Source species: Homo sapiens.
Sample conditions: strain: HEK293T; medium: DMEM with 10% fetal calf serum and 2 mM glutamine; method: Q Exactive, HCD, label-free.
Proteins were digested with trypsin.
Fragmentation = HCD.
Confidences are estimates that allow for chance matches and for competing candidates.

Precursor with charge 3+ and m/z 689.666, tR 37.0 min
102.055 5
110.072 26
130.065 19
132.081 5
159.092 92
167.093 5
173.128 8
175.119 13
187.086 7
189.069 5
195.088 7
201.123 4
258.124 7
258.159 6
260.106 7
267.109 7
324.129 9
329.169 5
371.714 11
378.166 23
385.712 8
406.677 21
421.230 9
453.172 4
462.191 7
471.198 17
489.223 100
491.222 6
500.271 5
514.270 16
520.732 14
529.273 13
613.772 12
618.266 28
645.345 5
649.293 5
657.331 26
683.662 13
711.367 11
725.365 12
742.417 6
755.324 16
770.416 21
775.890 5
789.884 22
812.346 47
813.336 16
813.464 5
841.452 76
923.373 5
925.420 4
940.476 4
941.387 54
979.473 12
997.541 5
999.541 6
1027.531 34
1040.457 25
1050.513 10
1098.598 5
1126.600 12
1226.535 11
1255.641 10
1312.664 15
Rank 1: SIRGDQIAWVEGHEPGC(cam)R
Reliability: 99%
Could also be: n/a
Mods: carbamidomethylation on C17
Calculated mass: 2065.9752 Da
Backbone bonds with an ion: 12 of 17
Source protein: Prolyl hydroxylase EGLN2 (EGLN2, Q96KS0)
Residues: 234-251
Measured neutral mass: 2065.976 Da
Order not shown by the fragments: S1-I2, R3-D5, P15-C17
What each peak is:
102.055 5 imm(E)
110.072 26 imm(H)
130.065 19 unknown
132.081 5 unknown
159.092 92 imm(W)
167.093 5 int. GH-CO
173.128 8 a2
175.119 13 y1
187.086 7 unknown
189.069 5 unknown
195.088 7 int. GH
201.123 4 b2
258.124 7 int. AW
258.159 6 unknown
260.106 7 unknown
267.109 7 int. HE
324.129 9 int. EGH
329.169 5 b6²⁺
371.714 11 unknown
378.166 23 y6²⁺
385.712 8 b7²⁺
406.677 21 y7²⁺
421.230 9 b8²⁺
453.172 4 int. EGHE
462.191 7 y8-H2O²⁺
471.198 17 y8²⁺
489.223 100 y4
491.222 6 unknown
500.271 5 unknown
514.270 16 b9²⁺
520.732 14 y9²⁺
529.273 13 b5
613.772 12 y10²⁺
618.266 28 y5
645.345 5 unknown
649.293 5 y11²⁺
657.331 26 b6
683.662 13 precursor-H2O³⁺
711.367 11 unknown
725.365 12 b13²⁺
742.417 6 a7
755.324 16 y6
770.416 21 b7
775.890 5 unknown
789.884 22 b14²⁺
812.346 47 y7
813.336 16 unknown
813.464 5 unknown
841.452 76 b8
923.373 5 y8-H2O
925.420 4 y16-NH3²⁺
940.476 4 unknown
941.387 54 y8
979.473 12 unknown
997.541 5 unknown
999.541 6 a9
1027.531 34 b9
1040.457 25 y9
1050.513 10 unknown
1098.598 5 a10
1126.600 12 b10
1226.535 11 y10
1255.641 10 b11
1312.664 15 b12